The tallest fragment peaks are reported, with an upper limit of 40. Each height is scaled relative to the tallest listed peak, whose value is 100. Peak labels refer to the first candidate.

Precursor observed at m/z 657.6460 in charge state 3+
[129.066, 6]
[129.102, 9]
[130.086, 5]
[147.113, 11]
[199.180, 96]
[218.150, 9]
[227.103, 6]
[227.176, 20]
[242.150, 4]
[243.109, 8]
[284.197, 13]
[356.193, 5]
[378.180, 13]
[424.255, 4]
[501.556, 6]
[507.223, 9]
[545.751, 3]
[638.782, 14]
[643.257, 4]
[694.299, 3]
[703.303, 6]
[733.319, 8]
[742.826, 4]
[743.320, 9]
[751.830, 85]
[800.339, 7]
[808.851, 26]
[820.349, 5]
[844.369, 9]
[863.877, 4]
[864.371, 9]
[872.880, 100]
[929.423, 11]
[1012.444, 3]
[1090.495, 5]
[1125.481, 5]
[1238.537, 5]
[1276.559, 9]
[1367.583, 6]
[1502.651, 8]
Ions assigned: 147.113: y1 | 218.150: y2 | 378.180: y3 | 507.223: y4 | 733.319: y6 | 820.349: y7 | 1090.495: y9 | 545.751: y9++ | 1276.559: y11 | 638.782: y11++ | 703.303: y12++ | 1502.651: y13 | 751.830: y13++ | 808.851: y14++ | 844.369: y15++ | 872.880: y16++ | 929.423: y17++ | 227.176: b2 | 284.197: b3 | 129.102: y1-H2O | 130.086: y1-NH3 | 694.299: y12-H2O++ | 742.826: y13-H2O++ | 743.320: y13-NH3++ | 800.339: y14-NH3++ | 863.877: y16-H2O++ | 864.371: y16-NH3++ | 199.180: a2 | 129.066: int. GA | 227.103: int. PE | 242.150: int. IGA | 243.109: int. GAN | 356.193: int. IGAN
Proposed peptide: LIGANPEGENRSPEEC(cam)AK (prob. 99%)
Modified residues: carbamidomethylation on C16
Measured neutral mass: 1969.916 Da
Order not fixed by the main ion series: G8-E9, N10-R11, P13-E14

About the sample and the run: Protein digestion was performed with trypsin. Instrument used: Orbitrap Exploris 480. Fragmentation used: HCD.